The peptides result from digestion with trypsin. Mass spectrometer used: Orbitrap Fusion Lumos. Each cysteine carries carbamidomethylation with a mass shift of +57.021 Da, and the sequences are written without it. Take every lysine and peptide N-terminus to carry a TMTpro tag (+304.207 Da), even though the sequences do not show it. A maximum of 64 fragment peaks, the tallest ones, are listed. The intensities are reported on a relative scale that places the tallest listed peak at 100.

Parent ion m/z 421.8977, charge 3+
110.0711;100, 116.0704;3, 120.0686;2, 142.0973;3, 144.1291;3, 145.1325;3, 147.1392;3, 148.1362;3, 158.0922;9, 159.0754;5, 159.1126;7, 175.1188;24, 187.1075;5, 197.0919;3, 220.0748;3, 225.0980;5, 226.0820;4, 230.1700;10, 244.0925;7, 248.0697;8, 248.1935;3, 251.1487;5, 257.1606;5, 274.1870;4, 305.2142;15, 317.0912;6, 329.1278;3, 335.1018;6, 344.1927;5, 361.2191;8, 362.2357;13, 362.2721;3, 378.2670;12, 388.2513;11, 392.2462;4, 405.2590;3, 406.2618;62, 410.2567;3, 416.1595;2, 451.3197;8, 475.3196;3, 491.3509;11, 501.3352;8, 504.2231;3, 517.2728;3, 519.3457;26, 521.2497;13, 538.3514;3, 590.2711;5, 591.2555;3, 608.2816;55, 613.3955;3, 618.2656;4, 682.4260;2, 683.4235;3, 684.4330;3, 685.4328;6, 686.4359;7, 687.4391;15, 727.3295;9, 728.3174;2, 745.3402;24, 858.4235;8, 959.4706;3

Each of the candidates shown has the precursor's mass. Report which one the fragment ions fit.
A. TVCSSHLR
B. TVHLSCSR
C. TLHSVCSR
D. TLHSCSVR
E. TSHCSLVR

Answer: D
Number of matched b and y ions: 3 for A, 3 for B, 7 for C, 9 for D and 4 for E.

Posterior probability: 0.99
Ions assigned: imm. H 110.07; y(1)-NH3 158.09; int. SV-CO 159.11; y(1) 175.12; int. SV 187.11; int. SC-CO 220.07; int. HS 225.10; int. SC 248.07; int. LH 251.15; y(2)-NH3 257.16; y(2) 274.19; tag ion 305.21; int. SCS-H2O 317.09; int. SCS 335.10; y(3)-NH3 344.19; y(3) 361.22; a(1) 378.27; b(1) 406.26; a(2) 491.35; b(2)-H2O 501.34; y(4)-NH3 504.22; b(2) 519.35; y(4) 521.25; y(5)-H2O 590.27; y(5)-NH3 591.26; y(5) 608.28; y(6)-H2O 727.33; y(6)-NH3 728.32; y(6) 745.34; y(7) 858.42